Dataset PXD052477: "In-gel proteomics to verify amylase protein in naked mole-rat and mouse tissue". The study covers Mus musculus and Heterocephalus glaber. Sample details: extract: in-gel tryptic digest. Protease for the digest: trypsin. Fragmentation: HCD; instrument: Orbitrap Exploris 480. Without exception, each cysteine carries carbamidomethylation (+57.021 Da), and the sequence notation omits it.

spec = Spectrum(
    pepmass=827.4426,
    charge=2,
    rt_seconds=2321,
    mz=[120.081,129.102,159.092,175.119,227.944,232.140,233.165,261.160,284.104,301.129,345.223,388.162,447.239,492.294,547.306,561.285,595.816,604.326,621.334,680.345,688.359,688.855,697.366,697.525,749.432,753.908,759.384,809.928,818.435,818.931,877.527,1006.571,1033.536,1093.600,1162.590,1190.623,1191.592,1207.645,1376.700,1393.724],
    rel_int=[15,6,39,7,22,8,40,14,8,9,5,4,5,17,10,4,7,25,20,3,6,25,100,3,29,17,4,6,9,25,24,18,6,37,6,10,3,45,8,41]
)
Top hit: FIWNSEKKEFLGR (confidence 0.99)
PTMs: none
Elemental formula: C78H116N20O20
Calculated monoisotopic mass: 1652.8675 Da
Matched intensity: 91%
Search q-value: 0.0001
Residues the ladder does not order: none
What each peak is: {"697.366": "y11^2+", "1207.645": "y10", "1393.724": "y11", "233.165": "a2", "159.092": "imm(W)", "1093.600": "y9", "749.432": "y6", "688.855": "y11-NH3^2+", "604.326": "y10^2+", "818.931": "precursor-NH3^2+", "877.527": "y7", "621.334": "y5", "1006.571": "y8", "753.908": "y12^2+", "492.294": "y4", "120.081": "imm(F)", "261.160": "b2", "1190.623": "y10-NH3", "547.306": "y9^2+", "301.129": "internal-WN", "818.435": "precursor-H2O^2+", "232.140": "y2", "1376.700": "y11-NH3", "175.119": "y1", "595.816": "y10-NH3^2+", "688.359": "y11-H2O^2+", "1162.590": "b9", "447.239": "b3", "345.223": "y3", "561.285": "b4", "388.162": "internal-WNS"}